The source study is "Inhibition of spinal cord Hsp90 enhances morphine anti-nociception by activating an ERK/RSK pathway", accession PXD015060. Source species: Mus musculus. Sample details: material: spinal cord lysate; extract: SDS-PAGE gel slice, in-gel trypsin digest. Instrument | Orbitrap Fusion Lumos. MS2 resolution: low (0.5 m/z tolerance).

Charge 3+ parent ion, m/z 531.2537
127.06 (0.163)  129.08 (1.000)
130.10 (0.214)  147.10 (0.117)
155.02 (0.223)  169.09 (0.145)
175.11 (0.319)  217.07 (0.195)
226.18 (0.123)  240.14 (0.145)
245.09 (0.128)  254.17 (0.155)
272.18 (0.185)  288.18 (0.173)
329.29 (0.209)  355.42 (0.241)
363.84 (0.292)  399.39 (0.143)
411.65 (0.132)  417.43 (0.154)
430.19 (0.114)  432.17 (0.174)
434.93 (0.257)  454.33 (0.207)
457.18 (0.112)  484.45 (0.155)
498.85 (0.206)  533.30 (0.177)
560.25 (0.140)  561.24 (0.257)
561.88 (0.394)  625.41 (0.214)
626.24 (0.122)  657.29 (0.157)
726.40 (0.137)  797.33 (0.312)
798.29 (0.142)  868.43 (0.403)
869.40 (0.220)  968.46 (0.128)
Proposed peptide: DEKGPVAAS[Phospho]PQKER, 99%
Modified residues: phosphorylation on S9; Chemical formula: C63H107N20O26P; Calculated mass: 1590.7403 Da; Error: -0.6 ppm; Intensity explained: 49%; Cleavages seen: 7 of 13; Species: Mus musculus; Precursor neutral mass: 1590.739 Da
Identified fragments: 175.11 -> y1 | 432.17 -> y3 | 560.25 -> y4 | 657.29 -> y5 | 329.29 -> y5++ | 533.30 -> y9++ | 245.09 -> b2 | 430.19 -> b4 | 726.40 -> y6-H3PO4 | 363.84 -> y6-H3PO4++ | 797.33 -> y7-H3PO4 | 399.39 -> y7-H3PO4++ | 868.43 -> y8-H3PO4 | 434.93 -> y8-H3PO4++ | 561.24 -> y11-H3PO4++ | 625.41 -> y12-H3PO4++ | 217.07 -> a2 | 498.85 -> p-H3PO4+++ | 798.29 -> y7-H3PO4 isotope | 869.40 -> y8-H3PO4 isotope